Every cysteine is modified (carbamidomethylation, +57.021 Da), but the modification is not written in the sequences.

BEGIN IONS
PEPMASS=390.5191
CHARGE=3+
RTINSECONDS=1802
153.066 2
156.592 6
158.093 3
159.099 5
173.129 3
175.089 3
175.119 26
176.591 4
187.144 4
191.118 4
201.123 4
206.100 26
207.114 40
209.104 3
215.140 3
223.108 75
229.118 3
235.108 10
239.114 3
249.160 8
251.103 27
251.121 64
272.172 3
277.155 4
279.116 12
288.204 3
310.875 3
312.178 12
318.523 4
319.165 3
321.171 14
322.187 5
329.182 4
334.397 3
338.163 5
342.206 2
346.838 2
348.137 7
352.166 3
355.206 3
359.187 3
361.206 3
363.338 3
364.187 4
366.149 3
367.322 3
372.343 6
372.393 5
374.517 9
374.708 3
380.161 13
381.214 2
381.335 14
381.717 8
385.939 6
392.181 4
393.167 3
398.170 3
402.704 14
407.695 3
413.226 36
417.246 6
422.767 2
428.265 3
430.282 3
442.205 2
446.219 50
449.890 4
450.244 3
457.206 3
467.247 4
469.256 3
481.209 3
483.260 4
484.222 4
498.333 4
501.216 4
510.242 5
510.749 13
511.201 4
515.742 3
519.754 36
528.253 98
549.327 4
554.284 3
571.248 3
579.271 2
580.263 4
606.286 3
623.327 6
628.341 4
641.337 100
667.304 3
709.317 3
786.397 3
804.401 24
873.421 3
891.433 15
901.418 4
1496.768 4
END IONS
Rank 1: MFSYIDTHR - 0.99
PTMs: none | Theoretical neutral mass: 1168.5335 Da | Share of listed intensity explained: 74% | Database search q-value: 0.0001 | Protein: Peroxisomal catalase (Q9XZD5) | Protein's organism: Toxoplasma gondii | Precursor neutral mass: 1168.535 Da | Residues the ladder does not order: none
Peak identities: 156.592 y2^2+; 158.093 y1-17; 175.119 y1; 201.123 int. ID-28; 207.114 y3^2+; 223.108 int. SY-28; 229.118 int. ID; 235.108 int. FS; 239.114 int. TH; 249.160 int. YI-28; 251.103 int. SY; 251.121 a2; 277.155 int. YI; 279.116 b2; 312.178 y2; 321.171 y5^2+; 346.838 y8^3+; 348.137 b3-18; 364.187 int. SYI; 366.149 b3; 380.161 int. FSY-18; 392.181 int. YID; 398.170 int. FSY; 402.704 y6^2+; 413.226 y3; 446.219 y7^2+; 510.242 y4-18; 510.749 y8-18^2+; 511.201 b4-18; 519.754 y8^2+; 528.253 y4; 623.327 y5-18; 641.337 y5; 786.397 y6-18; 804.401 y6; 873.421 y7-18; 891.433 y7

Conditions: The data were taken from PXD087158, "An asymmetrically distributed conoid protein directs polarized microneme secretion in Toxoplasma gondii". The specimen is from Toxoplasma gondii ME49. Sample conditions: extract: streptavidin enrichment of biotinylated proteins, in-gel tryptic digest. The proteins had been digested by trypsin.